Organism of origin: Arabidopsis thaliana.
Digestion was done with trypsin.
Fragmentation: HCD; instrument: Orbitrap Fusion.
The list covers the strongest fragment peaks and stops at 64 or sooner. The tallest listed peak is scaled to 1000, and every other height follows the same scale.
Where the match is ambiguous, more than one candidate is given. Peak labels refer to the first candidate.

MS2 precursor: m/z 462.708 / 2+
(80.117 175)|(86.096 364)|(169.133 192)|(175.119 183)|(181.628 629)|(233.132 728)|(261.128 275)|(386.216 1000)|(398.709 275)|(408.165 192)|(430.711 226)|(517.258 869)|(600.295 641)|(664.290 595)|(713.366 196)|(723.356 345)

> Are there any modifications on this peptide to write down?
Yes, it bears oxidation on M1 and oxidation on M3.

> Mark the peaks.
175.12 = y1; 386.22 = y4; 517.26 = y5; 664.29 = y6; 261.13 = b2; 408.17 = b3; 600.30 = y6-CH4SO; 233.13 = a2; 430.71 = precursor-CH4SO^2; 86.10 = Imm-L/I

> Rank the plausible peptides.
- M(ox)LM(ox)MPGGR | firm

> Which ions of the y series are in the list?
y1, y4, y5 and y6.

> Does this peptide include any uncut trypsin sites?
None were missed.

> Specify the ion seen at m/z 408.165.
m/z 408.165: b3, the first 3 residues (MLM), charge 1+.

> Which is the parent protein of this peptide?
Trifunctional UDP-glucose 4,6-dehydratase/UDP-4-keto-6-deoxy-D-glucose 3,5-epimerase/UDP-4-keto-L-rhamnose-reductase RHM1 (RHM1, Q9SYM5), residues 339 to 346; the same sequence is also encoded elsewhere (other genes: 2).